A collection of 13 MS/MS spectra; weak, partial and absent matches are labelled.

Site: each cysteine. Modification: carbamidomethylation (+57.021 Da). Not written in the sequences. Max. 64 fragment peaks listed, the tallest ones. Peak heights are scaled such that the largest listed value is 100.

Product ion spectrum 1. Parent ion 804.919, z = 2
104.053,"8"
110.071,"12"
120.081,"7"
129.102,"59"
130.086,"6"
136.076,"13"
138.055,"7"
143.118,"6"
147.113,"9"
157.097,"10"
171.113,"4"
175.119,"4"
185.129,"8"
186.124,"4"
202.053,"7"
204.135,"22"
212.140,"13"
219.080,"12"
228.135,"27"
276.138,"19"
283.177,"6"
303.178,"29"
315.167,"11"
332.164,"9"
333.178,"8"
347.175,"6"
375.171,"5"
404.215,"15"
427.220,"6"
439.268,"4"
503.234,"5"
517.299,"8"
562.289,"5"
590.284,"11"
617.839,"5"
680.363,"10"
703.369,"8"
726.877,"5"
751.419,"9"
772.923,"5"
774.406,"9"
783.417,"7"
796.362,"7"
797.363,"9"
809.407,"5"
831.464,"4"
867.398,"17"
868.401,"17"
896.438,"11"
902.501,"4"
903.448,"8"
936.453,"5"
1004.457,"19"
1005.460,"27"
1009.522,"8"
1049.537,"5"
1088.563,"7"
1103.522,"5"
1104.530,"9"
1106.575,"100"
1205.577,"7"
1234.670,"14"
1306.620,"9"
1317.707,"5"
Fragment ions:
y1: 147.113
y2: 204.135
y3: 333.178
y4: 404.215
y5: 517.299
y6: 680.363
y7: 809.407
y8: 896.438
y9: 1009.522
y10: 1106.575
y11: 1234.670
y11++: 617.839
y13++: 726.877
y1-H2O: 129.102
y1-NH3: 130.086
y2-H2O: 186.124
y3-H2O: 315.167
y10-H2O: 1088.563
y12-CH4SO: 1317.707
int. AM(ox)K: 347.175
int. PLSE: 427.220
int. PLSEY: 590.284
int. PLSEYL: 703.369
imm. M: 104.053
imm. Y: 136.076
Leading candidate: (ac)-IAM(ox)KPLSEYLAEGK via the M+1 peak
Probability: 0.99
Alternatives: n/a
Molecular formula: C72H118N16O23S; Theoretical neutral mass: 1606.8276 Da

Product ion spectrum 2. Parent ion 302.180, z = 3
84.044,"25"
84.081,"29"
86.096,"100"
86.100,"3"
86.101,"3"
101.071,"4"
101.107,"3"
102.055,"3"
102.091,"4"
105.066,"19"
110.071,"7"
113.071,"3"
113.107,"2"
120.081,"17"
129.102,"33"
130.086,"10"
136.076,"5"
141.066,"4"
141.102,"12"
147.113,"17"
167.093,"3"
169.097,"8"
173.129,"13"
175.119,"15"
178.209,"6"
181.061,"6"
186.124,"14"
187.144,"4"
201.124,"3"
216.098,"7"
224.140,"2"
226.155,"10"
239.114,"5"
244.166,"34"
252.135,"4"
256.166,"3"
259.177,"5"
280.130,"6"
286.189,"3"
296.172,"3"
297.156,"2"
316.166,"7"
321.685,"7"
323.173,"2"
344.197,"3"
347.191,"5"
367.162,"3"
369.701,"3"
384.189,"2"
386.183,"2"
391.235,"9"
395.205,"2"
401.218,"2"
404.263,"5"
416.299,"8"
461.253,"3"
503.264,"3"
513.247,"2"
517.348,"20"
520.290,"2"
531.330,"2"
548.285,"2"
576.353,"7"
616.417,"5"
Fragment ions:
y1: 175.119
y3: 416.299
y4: 517.348
y4++: 259.177
y5: 616.417
y2-NH3: 286.189
imm. K-NH3: 84.081
imm. L/I: 86.096
imm. K: 101.107
Leading candidate: (ac)-VM(ox)VTIKR
Probability: 0.95
Alternatives: n/a
Molecular formula: C39H73N11O11S; Theoretical neutral mass: 903.5212 Da

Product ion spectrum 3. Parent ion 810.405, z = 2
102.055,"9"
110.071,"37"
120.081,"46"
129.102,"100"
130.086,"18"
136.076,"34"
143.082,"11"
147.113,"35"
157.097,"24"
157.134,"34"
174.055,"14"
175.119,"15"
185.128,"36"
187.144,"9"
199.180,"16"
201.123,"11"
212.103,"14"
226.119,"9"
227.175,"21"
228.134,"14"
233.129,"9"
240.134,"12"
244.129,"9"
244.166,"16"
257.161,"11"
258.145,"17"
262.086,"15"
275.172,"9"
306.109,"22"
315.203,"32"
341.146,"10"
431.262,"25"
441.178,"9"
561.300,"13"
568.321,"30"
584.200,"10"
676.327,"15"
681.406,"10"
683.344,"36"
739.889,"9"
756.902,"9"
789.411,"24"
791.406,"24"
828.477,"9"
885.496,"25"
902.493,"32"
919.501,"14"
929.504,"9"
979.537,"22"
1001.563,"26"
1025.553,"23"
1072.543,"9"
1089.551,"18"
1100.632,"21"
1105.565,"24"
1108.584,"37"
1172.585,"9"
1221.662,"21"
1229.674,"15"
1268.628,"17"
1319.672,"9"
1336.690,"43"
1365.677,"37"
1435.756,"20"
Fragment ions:
y1: 147.113
y2: 275.172
y4: 431.262
y5: 568.321
y6: 681.406
y7: 828.477
y8: 885.496
y10: 1089.551
y1-H2O: 129.102
y1-NH3: 130.086
y2-H2O: 257.161
y2-NH3: 258.145
y10-CH4SO: 1025.553
y11-CH4SO: 1172.585
int. GM(ox)G: 262.086
imm. H: 110.071
imm. F: 120.081
Leading candidate: (ac)-LLNM(ox)GM(ox)GFLHGVQK via the M+1 peak
Probability: 0.50
Alternatives: (ac)-LLN(deam)M(ox)GM(ox)GFLHGVQK (0.40)
Deamidation and a 13C precursor both add about 1 Da.

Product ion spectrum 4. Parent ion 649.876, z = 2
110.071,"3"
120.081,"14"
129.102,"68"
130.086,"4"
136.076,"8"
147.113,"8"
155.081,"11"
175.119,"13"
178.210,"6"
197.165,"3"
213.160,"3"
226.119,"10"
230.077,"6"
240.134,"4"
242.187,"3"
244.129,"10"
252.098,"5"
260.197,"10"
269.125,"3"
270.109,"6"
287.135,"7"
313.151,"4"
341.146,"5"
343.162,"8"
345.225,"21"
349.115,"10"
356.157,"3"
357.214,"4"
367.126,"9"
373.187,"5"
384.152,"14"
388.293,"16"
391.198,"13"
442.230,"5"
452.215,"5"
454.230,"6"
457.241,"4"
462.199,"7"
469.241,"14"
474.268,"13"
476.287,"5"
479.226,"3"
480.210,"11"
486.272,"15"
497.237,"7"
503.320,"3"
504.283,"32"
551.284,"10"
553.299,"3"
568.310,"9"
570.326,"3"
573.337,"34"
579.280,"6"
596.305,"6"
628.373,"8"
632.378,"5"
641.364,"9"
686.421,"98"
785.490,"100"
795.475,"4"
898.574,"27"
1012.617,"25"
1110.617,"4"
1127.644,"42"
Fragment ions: no assignments
Leading candidate: none found

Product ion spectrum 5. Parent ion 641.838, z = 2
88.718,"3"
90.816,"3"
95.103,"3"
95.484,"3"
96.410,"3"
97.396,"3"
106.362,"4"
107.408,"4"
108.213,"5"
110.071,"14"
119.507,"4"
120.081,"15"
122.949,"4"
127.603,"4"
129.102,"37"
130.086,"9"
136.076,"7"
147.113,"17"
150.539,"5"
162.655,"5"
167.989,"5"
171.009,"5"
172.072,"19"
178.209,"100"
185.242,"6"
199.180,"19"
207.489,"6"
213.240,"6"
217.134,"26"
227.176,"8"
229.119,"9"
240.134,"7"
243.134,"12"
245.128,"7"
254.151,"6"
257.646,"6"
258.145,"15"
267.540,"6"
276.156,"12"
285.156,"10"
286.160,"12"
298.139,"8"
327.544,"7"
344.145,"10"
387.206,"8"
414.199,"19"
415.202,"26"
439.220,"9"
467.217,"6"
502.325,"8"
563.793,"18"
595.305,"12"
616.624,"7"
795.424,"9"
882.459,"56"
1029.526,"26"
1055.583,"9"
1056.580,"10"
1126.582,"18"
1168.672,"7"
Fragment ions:
y1: 147.113
y2: 276.156
y5: 595.305
y7: 795.424
y8: 882.459
y9: 1029.526
y10: 1126.582
y10++: 563.793
y1-H2O: 129.102
y1-NH3: 130.086
y2-H2O: 258.145
imm. F: 120.081
Leading candidate: (ac)-IPFSSIATFEK via the M+1 peak
Probability: 0.99
Alternatives: n/a
Molecular formula: C61H92N12O18; Theoretical neutral mass: 1280.6653 Da

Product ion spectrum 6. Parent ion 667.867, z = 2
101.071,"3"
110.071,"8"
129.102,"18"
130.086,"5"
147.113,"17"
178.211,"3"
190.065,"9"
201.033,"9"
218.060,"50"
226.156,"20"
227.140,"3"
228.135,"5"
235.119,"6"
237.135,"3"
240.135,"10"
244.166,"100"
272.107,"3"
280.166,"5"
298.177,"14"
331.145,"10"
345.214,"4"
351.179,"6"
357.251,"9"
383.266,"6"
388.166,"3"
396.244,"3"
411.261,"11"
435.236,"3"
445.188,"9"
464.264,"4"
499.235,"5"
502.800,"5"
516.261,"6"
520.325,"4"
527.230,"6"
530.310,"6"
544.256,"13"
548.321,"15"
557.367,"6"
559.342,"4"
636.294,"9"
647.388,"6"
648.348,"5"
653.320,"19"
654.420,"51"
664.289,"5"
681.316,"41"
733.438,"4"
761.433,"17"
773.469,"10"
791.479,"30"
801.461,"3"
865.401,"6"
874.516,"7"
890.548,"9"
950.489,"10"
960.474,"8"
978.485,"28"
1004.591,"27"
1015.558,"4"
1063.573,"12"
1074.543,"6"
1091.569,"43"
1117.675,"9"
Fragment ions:
y1: 147.113
y2: 244.166
y3: 357.251
y5: 557.367
y6: 654.420
y7: 791.479
y7++: 396.244
y8: 890.548
y9: 1004.591
y9++: 502.800
y10: 1117.675
y10++: 559.342
b2: 218.060
b3: 331.145
b4: 445.188
b5: 544.256
b6: 681.316
b8: 865.401
b9: 978.485
b10: 1091.569
y1-H2O: 129.102
y1-NH3: 130.086
y2-H2O: 226.156
y2-NH3: 227.140
y7-H2O: 773.469
b5-NH3: 527.230
b6-NH3: 664.289
b9-H2O: 960.474
b10-NH3: 1074.543
a2: 190.065
a5: 516.261
a6: 653.320
a9: 950.489
a10: 1063.573
int. IN: 228.135
int. HP: 235.119
int. VH: 237.135
int. PSL-H2O: 280.166
int. PSL: 298.177
int. NVH: 351.179
int. CIN: 388.166
int. PSLL: 411.261
int. HPSL: 435.236
int. INVH: 464.264
imm. H: 110.071
Leading candidate: GCINVHPSLLPK
Probability: 0.99
Alternatives: n/a
Molecular formula: C59H99N17O16S; Theoretical neutral mass: 1333.7176 Da

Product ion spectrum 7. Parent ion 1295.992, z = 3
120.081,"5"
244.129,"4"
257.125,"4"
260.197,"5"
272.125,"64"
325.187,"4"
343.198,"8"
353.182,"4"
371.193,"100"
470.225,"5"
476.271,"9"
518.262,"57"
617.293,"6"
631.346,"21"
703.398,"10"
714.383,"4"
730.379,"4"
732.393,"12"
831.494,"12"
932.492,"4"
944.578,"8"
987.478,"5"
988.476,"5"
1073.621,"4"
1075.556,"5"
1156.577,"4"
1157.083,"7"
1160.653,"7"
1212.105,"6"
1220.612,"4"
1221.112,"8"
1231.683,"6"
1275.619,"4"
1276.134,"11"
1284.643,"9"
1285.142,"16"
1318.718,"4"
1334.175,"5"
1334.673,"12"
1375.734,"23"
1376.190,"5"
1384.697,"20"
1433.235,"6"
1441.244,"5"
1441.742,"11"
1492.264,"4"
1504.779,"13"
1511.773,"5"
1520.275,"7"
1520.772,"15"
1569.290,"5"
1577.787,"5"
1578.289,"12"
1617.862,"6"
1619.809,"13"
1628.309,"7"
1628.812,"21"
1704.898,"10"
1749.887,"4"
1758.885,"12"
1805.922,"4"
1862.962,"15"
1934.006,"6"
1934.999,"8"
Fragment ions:
y2: 260.197
y4: 476.271
y6: 703.398
y7: 831.494
y8: 944.578
y9: 1073.621
y10: 1160.653
y11: 1231.683
y12: 1318.718
y13: 1375.734
y14: 1504.779
y15: 1617.862
y16: 1704.898
y17: 1805.922
y18: 1862.962
y19: 1934.006
y21++: 1075.556
y22++: 1157.083
y23++: 1221.112
y24++: 1285.142
y25++: 1334.673
y27++: 1441.742
y28++: 1492.264
y29++: 1520.772
y30++: 1578.289
y31++: 1628.812
y33++: 1758.885
y6-H2O++: 343.198
y23-H2O++: 1212.105
y24-H2O++: 1276.134
y26-H2O++: 1376.190
y27-NH3++: 1433.235
y29-H2O++: 1511.773
y30-H2O++: 1569.290
y31-H2O++: 1619.809
y33-H2O++: 1749.887
int. QQ: 257.125
imm. F: 120.081
y19 isotope: 1934.999
Leading candidate: (ac)-DLVFLTDGTITVQQYN(deam)TAGTSLEGSASEIKNLSELK
Probability: 0.70
Alternatives: (ac)-DLVFLTDGTITVQQYNTAGTSLEGSASEIKNLSELK via the M+1 peak (0.20)
Deamidation and a 13C precursor both add about 1 Da.

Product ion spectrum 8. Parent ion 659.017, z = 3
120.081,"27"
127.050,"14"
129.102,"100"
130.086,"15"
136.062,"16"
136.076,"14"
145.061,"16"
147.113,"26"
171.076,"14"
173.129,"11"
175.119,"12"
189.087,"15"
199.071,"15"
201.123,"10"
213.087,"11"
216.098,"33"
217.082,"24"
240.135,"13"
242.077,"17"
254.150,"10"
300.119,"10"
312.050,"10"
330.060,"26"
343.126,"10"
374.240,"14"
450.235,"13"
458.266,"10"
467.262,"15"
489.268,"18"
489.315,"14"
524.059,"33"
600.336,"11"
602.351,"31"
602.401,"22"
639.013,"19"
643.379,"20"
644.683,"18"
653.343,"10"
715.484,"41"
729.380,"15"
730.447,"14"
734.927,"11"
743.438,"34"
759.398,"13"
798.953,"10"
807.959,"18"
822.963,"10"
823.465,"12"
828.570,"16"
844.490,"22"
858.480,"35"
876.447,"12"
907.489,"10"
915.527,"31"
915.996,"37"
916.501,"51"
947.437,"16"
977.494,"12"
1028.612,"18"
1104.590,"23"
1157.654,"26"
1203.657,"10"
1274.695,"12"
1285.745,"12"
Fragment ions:
y1: 147.113
y3: 374.240
y4: 489.268
y5: 602.351
y6: 730.447
y7: 844.490
y8: 915.527
y8++: 458.266
y9: 1028.612
y10: 1157.654
y11: 1285.745
y11++: 643.379
y13++: 743.438
y14++: 807.959
y15++: 858.480
y16++: 915.996
y1-H2O: 129.102
y1-NH3: 130.086
y13-NH3++: 734.927
y14-H2O++: 798.953
y16-NH3++: 907.489
y16++ isotope: 916.501
Leading candidate: (ac)-TDTESLKEIANKLDNLK via the M+1 peak
Probability: 0.99
Alternatives: n/a
Molecular formula: C84H144N22O32; Theoretical neutral mass: 1973.0317 Da

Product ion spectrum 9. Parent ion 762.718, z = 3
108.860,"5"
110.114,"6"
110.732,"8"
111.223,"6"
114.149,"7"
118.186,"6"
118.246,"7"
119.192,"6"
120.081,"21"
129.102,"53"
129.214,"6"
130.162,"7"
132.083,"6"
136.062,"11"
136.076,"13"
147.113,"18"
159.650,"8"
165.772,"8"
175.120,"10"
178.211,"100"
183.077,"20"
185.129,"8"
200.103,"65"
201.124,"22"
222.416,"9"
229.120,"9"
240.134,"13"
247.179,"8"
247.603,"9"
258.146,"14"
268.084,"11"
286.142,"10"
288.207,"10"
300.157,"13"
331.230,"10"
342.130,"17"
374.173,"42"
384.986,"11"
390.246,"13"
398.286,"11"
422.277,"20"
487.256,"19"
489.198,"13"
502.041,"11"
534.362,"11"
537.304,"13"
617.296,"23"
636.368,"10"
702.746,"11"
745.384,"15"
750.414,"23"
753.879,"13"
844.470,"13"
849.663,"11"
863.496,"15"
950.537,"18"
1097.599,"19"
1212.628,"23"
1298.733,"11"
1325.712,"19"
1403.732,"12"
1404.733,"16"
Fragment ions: no assignments
Leading candidate: no reliable match

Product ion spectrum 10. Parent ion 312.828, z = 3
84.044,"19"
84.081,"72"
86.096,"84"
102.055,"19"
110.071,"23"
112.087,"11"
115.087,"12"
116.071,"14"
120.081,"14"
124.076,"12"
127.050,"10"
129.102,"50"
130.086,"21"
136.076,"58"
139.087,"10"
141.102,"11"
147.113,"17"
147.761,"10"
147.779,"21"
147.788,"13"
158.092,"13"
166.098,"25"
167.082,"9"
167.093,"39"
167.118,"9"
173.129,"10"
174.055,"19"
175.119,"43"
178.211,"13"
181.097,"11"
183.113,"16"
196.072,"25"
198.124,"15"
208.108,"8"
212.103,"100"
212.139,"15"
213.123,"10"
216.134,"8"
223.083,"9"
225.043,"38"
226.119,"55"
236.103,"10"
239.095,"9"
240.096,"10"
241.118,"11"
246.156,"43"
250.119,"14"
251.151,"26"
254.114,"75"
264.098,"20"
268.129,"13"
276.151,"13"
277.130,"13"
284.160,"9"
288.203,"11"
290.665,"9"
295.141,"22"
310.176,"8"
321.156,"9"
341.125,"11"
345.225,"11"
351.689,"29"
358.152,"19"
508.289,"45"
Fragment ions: no assignments
Leading candidate: no peptide assigned

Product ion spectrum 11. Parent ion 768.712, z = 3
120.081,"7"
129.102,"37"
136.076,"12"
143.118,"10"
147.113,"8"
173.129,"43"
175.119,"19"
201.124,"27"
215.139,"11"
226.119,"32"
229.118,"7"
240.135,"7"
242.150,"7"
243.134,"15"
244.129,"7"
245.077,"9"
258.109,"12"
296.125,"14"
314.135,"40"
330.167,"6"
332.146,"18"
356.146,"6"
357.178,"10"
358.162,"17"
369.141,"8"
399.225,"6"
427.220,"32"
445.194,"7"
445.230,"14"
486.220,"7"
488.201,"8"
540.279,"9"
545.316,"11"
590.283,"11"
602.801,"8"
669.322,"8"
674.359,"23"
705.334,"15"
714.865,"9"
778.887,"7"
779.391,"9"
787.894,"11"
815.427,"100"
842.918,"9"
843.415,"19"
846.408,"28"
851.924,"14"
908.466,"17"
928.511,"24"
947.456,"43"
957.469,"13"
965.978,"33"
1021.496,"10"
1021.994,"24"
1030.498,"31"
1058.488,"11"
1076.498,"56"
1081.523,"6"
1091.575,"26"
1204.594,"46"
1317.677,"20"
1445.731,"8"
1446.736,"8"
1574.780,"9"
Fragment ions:
y1: 175.119
y4: 545.316
y5: 674.359
y7: 846.408
y8: 947.456
y9: 1076.498
y10: 1204.594
y10++: 602.801
y11: 1317.677
y12: 1445.731
y13: 1574.780
y13++: 787.894
y14++: 851.924
y15++: 908.466
y16++: 965.978
y17++: 1030.498
b2: 243.134
y9-H2O: 1058.488
y12-NH3++: 714.865
y13-H2O++: 778.887
y14-H2O++: 842.918
y14-NH3++: 843.415
y16-NH3++: 957.469
y17-H2O++: 1021.496
y17-NH3++: 1021.994
a2: 215.139
int. DL-CO: 201.124
int. DL: 229.118
int. LQ: 242.150
int. ED: 245.077
int. QE: 258.109
int. DLQ: 357.178
int. LED: 358.162
int. EDLQ: 486.220
y13-H2O++ isotope: 779.391
y12 isotope: 1446.736
Leading candidate: (ac)-SLEDLQEQLKETGDENQKR via the M+2 peak
Probability: 0.99
Alternatives: n/a
Molecular formula: C94H156N28O39; Theoretical neutral mass: 2301.1084 Da

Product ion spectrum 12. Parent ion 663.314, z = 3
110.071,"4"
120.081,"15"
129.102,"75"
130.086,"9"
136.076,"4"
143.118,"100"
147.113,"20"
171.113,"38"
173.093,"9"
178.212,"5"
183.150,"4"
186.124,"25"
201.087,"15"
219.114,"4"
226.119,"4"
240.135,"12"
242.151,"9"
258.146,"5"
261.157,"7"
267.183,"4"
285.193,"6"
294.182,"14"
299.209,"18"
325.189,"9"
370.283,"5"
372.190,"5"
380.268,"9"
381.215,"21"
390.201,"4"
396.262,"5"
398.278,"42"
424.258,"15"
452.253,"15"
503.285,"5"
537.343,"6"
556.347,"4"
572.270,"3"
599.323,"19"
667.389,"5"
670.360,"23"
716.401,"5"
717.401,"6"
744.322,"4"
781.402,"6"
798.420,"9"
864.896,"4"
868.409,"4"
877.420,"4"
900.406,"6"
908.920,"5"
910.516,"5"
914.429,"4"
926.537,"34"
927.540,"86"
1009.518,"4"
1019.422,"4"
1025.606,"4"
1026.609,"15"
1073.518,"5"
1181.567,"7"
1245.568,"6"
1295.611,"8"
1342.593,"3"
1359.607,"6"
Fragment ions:
y1: 147.113
y2: 294.182
y3: 381.215
y4: 452.253
y5: 599.323
y6: 670.360
y7: 798.420
y9: 1073.518
y11: 1245.568
y12: 1359.607
y16++: 908.920
b2: 171.113
b3: 242.151
b9: 914.429
y1-H2O: 129.102
y1-NH3: 130.086
y9-CH4SO: 1009.518
y11-CH4SO: 1181.567
y12-CH4SO: 1295.611
y12-NH3: 1342.593
y15-NH3++: 864.896
y16-NH3++: 900.406
a2: 143.118
int. AE-CO: 173.093
int. AE: 201.087
int. AF: 219.114
int. EK-H2O: 240.135
int. EK: 258.146
int. EKN: 372.190
imm. F: 120.081
Leading candidate: GIAEEKNGDM(ox)QQAFASFK via the M+1 peak
Probability: 0.90
Alternatives: n/a
Molecular formula: C85H131N23O30S; Theoretical neutral mass: 1985.9153 Da

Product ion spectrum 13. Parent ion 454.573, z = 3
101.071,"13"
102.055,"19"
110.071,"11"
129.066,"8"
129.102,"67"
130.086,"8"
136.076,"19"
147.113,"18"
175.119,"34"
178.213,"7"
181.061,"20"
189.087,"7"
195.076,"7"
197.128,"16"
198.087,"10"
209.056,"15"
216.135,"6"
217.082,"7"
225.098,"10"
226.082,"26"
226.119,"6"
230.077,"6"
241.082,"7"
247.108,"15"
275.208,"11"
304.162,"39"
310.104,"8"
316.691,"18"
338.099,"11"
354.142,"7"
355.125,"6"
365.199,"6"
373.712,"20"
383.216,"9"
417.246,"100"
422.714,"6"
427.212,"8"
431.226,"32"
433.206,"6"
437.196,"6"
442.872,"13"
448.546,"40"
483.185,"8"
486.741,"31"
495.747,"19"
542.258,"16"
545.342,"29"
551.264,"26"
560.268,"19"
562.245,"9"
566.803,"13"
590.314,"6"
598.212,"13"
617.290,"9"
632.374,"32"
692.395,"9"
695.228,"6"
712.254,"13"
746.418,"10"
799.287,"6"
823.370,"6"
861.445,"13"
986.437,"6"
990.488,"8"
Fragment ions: no assignments
Leading candidate: unassigned

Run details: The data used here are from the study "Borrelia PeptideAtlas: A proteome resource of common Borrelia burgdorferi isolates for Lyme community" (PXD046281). In terms of species, the sample is from Borreliella burgdorferi. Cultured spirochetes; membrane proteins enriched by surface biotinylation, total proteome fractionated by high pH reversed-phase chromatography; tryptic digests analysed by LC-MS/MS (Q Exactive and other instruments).